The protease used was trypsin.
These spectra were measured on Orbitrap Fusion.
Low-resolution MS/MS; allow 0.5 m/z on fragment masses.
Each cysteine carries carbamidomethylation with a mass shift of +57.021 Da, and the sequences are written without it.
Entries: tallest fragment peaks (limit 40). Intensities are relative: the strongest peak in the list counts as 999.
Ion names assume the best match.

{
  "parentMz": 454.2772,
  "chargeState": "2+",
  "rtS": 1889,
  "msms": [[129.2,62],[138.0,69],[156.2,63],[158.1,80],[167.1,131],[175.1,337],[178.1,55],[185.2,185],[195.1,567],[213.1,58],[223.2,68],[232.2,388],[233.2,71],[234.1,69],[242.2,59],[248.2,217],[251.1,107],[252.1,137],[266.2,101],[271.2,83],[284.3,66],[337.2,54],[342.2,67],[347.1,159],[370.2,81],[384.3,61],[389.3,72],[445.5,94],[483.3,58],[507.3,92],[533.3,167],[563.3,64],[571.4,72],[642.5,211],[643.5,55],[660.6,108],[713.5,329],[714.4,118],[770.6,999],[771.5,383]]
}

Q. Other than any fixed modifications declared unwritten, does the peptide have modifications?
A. No.

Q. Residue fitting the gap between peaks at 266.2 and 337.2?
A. Subtraction gives 71.0, which matches the residue mass of alanine (A) (71.0).

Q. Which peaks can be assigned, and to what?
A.
ion	m/z
y1	175.1
y5	571.4
y6	642.5
y7	713.5
y8	770.6
b2	195.1
b3	266.2
b4	337.2
b6	507.3
y1-NH3	158.1
y2-NH3	271.2
y3-NH3	384.3
b2-NH3	178.1
b3-H2O	248.2
a2	167.1
precursor-H2O++	445.5
y6 13C	643.5
y7 13C	714.4
y8 13C	771.5

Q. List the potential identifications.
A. HGAAGLLLR
Confidence in the match: secure, 99%
Close rivals: -

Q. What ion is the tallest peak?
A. For m/z 770.6, the assignment is y8: the last 8 residues (GAAGLLLR), charge 1+.

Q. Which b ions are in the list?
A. b2, b3, b4 and b6.